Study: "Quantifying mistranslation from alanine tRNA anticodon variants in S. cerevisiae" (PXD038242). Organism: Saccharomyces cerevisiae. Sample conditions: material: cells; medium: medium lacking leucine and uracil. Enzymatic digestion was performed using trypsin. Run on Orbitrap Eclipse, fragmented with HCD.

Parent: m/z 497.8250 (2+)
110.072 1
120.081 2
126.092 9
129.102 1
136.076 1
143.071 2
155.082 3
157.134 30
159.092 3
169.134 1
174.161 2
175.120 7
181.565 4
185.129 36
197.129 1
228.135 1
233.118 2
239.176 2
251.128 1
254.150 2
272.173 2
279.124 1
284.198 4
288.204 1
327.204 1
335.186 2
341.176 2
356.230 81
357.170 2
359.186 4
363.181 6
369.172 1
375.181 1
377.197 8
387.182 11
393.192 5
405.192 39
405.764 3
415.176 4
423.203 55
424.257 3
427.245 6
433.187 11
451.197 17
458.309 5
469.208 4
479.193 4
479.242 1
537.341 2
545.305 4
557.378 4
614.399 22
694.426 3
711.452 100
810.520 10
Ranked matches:
1. AIVPGVK(ac)IR - 99%
Mods: acetylation on K7 | Molecular formula: C46H83N13O11 | Bonds covered: 7 of 8 | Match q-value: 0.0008 | Protein: 60S ribosomal subunit assembly/export protein LOC1 (LOC1, P43586) | Location: 83-91 | Organism: Saccharomyces cerevisiae
Fragment ions: immonium K(ac)-NH3 (126.09), int PG (155.08), a2 (157.13), int VP-CO (169.13), y1 (175.12), b2 (185.13), int VP (197.13), int VPG (254.15), b3 (284.20), y2 (288.20), int GVK(ac) (327.20), y6++ (356.23), y7++ (405.76), int PGVK(ac) (424.26), y3 (458.31), b6 (537.34), y4 (557.38), y5 (614.40), y6-NH3 (694.43), y6 (711.45), y7 (810.52)